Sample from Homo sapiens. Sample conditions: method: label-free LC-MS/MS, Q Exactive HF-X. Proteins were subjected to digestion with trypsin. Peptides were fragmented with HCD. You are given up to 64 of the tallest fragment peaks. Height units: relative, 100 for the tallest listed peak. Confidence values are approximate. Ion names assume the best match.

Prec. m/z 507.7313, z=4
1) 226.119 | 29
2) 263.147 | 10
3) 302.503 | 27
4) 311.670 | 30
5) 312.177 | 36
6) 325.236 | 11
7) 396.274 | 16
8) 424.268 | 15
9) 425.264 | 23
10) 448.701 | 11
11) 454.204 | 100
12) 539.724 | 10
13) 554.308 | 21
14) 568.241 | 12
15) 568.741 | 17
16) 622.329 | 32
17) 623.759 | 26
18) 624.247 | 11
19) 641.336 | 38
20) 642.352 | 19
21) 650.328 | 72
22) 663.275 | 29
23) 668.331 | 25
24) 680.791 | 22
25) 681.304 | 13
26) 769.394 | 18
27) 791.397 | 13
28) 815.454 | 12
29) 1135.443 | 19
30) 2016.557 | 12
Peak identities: 226.119 (PQ internal), 312.177 (y2), 424.268 (ARPV internal), 425.264 (y3), 454.204 (y11+++), 539.724 (y8++), 554.308 (y4), 568.241 (y9++), 568.741 (y9++ 13C), 623.759 (y10-NH3++), 641.336 (y5), 650.328 (b6-H2O), 668.331 (b6), 680.791 (y11++), 769.394 (y6), 1135.443 (y9)
Top candidate: EDARPVPQGSC(cys)QSELHR
Estimated probability: 85%
Not ruled out: none close
Precursor error: +0.6 ppm
Matched intensity: 66%
Backbone bonds with an ion: 8 of 16
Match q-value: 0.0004
Protein match: Insulin-like growth factor-binding protein 4 (IGFBP4, P22692)
Protein positions: 164-180
Organism: Homo sapiens
Precursor neutral mass: 2026.896 Da
Stretches of unproven order: E1-V6, P7-Q8, S10-C11, H16-R17